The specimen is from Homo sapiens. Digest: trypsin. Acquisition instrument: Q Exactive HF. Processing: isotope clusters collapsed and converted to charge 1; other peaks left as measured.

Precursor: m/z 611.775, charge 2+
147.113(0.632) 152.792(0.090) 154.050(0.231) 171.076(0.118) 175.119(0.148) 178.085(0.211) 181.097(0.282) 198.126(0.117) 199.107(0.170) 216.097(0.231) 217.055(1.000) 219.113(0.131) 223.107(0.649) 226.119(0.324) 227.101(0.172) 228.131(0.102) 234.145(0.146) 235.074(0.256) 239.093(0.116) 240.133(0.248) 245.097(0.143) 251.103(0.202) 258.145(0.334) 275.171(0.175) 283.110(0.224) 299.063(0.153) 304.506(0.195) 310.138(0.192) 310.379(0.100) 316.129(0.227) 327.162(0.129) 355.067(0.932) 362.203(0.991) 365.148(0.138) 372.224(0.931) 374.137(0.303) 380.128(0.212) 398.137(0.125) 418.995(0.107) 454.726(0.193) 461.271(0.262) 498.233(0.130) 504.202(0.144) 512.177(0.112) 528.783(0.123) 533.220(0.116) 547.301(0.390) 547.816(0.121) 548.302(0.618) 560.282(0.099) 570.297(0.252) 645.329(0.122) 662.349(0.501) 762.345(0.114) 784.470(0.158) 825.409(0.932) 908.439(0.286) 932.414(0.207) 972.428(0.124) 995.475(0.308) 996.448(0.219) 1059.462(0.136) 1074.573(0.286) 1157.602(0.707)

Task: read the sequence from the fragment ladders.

Taking the precursor at m/z 611.775 with its charge of 2+, we get a neutral mass of 1221.535 Da.

Here is the y series, read from the C-terminus and starting from water plus a proton (19.018):
y1 147.113: +128.095 = K
y2 275.171: +128.058 = Q
y3 362.203: +87.032 = S
y4 461.271: +99.068 = V
y5 548.302: +87.031 = S
y6 662.349: +114.047 = N
y7 825.409: +163.060 = Y
Mass difference, last y ion to MH+: 397.13 = a gap, not read here

Series: b; read from: N-terminus; start: a proton (1.007):
b2 251.103: +250.096 = a mass that would fit C + F, or S + Y
b3 398.137: +147.034 = M(+15.99)

What the steps support is [250.096]M(ox)YNSVSQK; they leave the rest open.

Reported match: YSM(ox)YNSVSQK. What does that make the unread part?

The gap of 250.096 is YS, calculated 250.095.
Whole peptide: calculated 1221.534 Da, measured 1221.535.

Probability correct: 0.99
Assigned peaks:
y1	147.113
a2	223.107
b2	251.103
y2-NH3	258.145
y2	275.171
y3	362.203
b3-H2O	380.128
b3	398.137
y4	461.271
int. SM(ox)YN	512.177
y5	548.302
y6	662.349
y7	825.409
y9-CH4SO	995.475